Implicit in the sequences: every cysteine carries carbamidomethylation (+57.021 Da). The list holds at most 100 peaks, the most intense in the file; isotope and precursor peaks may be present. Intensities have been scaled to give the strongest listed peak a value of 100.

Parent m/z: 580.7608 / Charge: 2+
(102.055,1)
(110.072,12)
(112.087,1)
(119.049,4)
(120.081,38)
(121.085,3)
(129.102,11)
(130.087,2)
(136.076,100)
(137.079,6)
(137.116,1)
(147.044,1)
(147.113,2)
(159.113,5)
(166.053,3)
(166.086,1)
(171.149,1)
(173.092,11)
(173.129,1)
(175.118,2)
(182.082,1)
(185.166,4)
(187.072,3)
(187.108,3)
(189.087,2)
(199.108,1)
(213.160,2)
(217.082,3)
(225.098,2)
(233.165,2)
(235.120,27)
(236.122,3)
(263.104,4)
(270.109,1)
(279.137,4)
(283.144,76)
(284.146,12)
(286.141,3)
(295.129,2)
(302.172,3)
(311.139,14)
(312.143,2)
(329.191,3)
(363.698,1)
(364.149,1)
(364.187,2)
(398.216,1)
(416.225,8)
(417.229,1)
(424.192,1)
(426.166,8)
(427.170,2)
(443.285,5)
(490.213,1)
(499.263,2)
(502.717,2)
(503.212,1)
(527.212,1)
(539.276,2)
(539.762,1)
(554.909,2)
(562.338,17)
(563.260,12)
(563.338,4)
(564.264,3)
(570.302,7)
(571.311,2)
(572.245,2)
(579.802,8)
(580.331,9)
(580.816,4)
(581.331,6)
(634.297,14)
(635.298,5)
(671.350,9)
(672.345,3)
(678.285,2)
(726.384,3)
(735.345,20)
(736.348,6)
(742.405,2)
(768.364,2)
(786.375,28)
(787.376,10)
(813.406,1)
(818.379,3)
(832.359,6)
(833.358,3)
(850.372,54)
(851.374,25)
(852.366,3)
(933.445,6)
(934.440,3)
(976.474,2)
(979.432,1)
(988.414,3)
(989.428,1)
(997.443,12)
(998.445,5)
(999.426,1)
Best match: YFDTAM[Oxidation]SRPG
Confidence: 99%
PTMs: oxidation on M6 | Formula: C50H73N13O17S | Theoretical neutral mass: 1159.4968 Da | Precursor mass error: +8.8 ppm | Bond coverage: 8 of 9 | Neutral mass: 1159.507 Da
Peak assignments: 173.092 is y2; 329.191 is y3; 416.225 is y4; 563.260 is y5; 634.297 is y6; 735.345 is y7; 850.372 is y8; 997.443 is y9; 311.139 is b2; 426.166 is b3; 527.212 is b4; 988.414 is b8; 398.216 is y4-H2O; 499.263 is y5-CH4SO; 570.302 is y6-CH4SO; 671.350 is y7-CH4SO; 786.375 is y8-CH4SO; 832.359 is y8-H2O; 933.445 is y9-CH4SO; 979.432 is y9-H2O; 283.144 is a2; 572.245 is prec-NH3++; 189.087 is internal-DT-CO; 217.082 is internal-DT; 263.104 is internal-FD; 364.149 is internal-FDT; 112.087 is imm R-NH3; 120.081 is imm F; 136.076 is imm Y; 121.085 is imm F iso1; 137.079 is imm Y iso1; 284.146 is a2 iso1; 312.143 is b2 iso1; 417.229 is y4 iso1; 427.170 is b3 iso1; 564.264 is y5 iso1; 635.298 is y6 iso1; 736.348 is y7 iso1; 787.376 is y8-CH4SO iso1; 833.358 is y8-H2O iso1; 851.374 is y8 iso1; 998.445 is y9 iso1

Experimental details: Organism(s): Homo sapiens. Sample details: material: cells; extract: HLA class I bound peptides (immunoprecipitation); method: Q Exactive. The data were collected using HCD fragmentation.